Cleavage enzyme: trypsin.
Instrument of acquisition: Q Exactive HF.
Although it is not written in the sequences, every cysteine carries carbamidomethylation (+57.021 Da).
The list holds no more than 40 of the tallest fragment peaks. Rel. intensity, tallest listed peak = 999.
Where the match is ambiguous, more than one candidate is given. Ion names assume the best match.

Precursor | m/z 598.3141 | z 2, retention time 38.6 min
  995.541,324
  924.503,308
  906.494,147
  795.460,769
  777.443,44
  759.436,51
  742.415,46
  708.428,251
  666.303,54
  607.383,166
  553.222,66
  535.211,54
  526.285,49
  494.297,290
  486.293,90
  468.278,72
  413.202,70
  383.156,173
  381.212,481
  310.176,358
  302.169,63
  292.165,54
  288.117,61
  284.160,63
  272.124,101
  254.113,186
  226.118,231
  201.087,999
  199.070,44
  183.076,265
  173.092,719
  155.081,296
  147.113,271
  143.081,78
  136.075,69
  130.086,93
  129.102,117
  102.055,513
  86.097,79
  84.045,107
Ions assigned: nothing assigned
Match: no confident match
Measured neutral mass: 1194.614 Da